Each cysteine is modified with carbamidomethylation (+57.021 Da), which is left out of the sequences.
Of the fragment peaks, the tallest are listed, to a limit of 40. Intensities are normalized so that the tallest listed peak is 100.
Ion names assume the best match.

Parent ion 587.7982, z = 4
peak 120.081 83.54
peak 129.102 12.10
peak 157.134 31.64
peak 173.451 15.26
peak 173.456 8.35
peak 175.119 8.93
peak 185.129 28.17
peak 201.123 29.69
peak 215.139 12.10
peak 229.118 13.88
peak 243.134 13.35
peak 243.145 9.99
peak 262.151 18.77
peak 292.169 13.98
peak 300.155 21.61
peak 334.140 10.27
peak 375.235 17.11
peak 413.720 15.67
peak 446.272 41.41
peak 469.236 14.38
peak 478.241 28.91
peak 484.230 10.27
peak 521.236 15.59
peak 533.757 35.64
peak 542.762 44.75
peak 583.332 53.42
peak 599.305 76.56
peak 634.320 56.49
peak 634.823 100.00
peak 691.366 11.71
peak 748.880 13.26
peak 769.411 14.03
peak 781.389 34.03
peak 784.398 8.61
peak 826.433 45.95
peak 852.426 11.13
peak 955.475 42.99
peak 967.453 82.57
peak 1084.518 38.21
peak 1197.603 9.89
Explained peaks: y1 (175.119) | y2 (262.151) | y3 (375.235) | y4 (446.272) | y5 (583.332) | y5 2+ (292.169) | y6 (769.411) | y7 (826.433) | y7 2+ (413.720) | y8 (955.475) | y8 2+ (478.241) | y9 (1084.518) | y9 2+ (542.762) | y10 (1197.603) | y10 2+ (599.305) | y11 2+ (634.823) | y12 2+ (691.366) | y13 2+ (748.880) | y14 2+ (784.398) | b2 (243.145) | b4 (521.236) | b5 (634.320) | b6 (781.389) | b7 (852.426) | b8 (967.453) | b8 2+ (484.230) | y8-H2O 2+ (469.236) | y9-H2O 2+ (533.757) | int(IA-CO) (157.134) | int(IA) (185.129) | int(IS) (201.123) | int(LE-CO) (215.139) | int(DL) (229.118) | int(LE) (243.134) | int(ADI) (300.155) | int(FAD) (334.140) | imm F (120.081)
Interpretation: NKYDLFADIALEEGWHAISR (prob. 99%)
Modifications: none
Elemental formula: C107H158N28O32
Monoisotopic mass: 2347.1597 Da
Matched intensity: 97%
Bonds covered: 17 of 19
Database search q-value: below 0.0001
Species: Sulfurospirillum multivorans
Order taken from the database: N1-K2, Y3-D4

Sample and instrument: The study's record names Sulfurospirillum multivorans and Sulfurospirillum cavolei NBRC 109482. Cells lysed by bead mill; crude extract run briefly into SDS gel, band excised, reduced, alkylated, trypsin digested, ZipTip desalted; nano-LC C18 90 min gradient, Orbitrap Fusion DDA with HCD. Recorded for this sample: material: cells; extract: crude extract, short SDS gel cleanup. The proteins were cleaved with trypsin. For these measurements the instrument was Orbitrap Fusion and fragmentation was done by HCD.